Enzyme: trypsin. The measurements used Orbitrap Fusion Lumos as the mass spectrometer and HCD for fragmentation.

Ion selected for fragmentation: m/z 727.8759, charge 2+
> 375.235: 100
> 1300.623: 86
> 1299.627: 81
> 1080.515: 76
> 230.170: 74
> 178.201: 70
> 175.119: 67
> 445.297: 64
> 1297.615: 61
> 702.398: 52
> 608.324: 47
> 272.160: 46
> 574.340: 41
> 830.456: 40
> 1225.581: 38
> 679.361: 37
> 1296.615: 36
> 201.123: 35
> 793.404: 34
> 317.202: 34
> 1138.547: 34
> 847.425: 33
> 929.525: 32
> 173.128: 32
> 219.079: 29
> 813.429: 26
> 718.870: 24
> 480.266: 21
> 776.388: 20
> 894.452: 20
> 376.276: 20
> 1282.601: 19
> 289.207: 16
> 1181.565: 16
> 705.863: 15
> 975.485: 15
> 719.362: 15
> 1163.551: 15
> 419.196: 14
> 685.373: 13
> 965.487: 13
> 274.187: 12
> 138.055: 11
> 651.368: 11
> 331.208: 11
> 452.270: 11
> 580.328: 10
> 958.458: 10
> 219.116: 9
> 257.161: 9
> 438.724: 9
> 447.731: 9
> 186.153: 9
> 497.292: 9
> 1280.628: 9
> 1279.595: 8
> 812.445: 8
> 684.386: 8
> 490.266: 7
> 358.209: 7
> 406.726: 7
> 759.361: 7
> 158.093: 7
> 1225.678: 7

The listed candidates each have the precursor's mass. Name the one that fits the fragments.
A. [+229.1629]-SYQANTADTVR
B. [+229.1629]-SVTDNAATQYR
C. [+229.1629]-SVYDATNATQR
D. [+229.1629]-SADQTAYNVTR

[+229.1629]-SYQANTADTVR, choice A.

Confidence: 0.99
Labelled peaks:
158.09  y1-17
173.13  internal-TV-28
175.12  y1
201.12  internal-TV
230.17  cleaved tag
257.16  y2-17
274.19  y2
289.21  a1
317.20  b1
358.21  y3-17
375.24  y3
452.27  a2
480.27  b2
490.27  y4
580.33  a3
608.32  b3
651.37  a4
679.36  b4
718.87  precursor-18(2+)
719.36  precursor-17(2+)
759.36  y7-17
776.39  y7
793.40  b5
847.43  y8
894.45  b6
958.46  y9-17
965.49  b7
975.49  y9
1080.52  b8
1138.55  y10
1163.55  b9-18
1181.57  b9
1280.63  b10